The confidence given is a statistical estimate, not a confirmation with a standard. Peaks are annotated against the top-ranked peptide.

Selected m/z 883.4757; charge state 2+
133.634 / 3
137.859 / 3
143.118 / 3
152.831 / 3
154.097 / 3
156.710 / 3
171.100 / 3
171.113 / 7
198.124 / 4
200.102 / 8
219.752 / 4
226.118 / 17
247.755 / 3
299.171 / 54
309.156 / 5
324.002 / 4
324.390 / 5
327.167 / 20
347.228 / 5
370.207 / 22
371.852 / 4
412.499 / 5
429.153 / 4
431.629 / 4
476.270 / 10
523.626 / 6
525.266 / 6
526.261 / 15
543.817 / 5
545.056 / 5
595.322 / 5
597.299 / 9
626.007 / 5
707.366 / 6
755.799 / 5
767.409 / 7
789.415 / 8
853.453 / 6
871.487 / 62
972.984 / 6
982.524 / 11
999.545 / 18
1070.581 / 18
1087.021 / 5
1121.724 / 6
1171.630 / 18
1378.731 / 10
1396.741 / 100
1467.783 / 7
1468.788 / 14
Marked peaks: 347.228 is y3 | 476.270 is y4 | 871.487 is y8 | 999.545 is y9 | 1070.581 is y10 | 1171.630 is y11 | 1396.741 is y13 | 1467.783 is y14 | 171.113 is b2 | 299.171 is b3 | 370.207 is b4 | 595.322 is b6 | 767.409 is b8 | 982.524 is y9-17 | 1378.731 is y13-18 | 789.415 is y15-18^2+ | 143.118 is a2 | 198.124 is int PQ-28 | 200.102 is int QA | 226.118 is int PQ | 309.156 is int PQT-18 | 327.167 is int PQT | 525.266 is int PANIE | 526.261 is int PQTAQ
Putative peptide: AVQAPQTAQPANIETVK [0.65]; else AVQAPQTAQPANLETVK [0.35]
I/L variants: identical fragment masses.
Precursor neutral mass: 1764.937 Da

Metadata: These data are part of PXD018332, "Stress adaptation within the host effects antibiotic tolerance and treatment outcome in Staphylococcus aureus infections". Taxon: Staphylococcus aureus. The study asks how host-mediated stress (acidic pH, neutrophils, murine abscesses) and antibiotic treatment promote antibiotic-tolerant persisters in Staphylococcus aureus. Proteomics of insoluble protein fractions was used to link protein aggregation with dormancy and regrowth. Sample conditions: extract: insoluble protein fraction, trypsin digest. Proteins were subjected to digestion with trypsin. What were the spectra measured on? Q Exactive.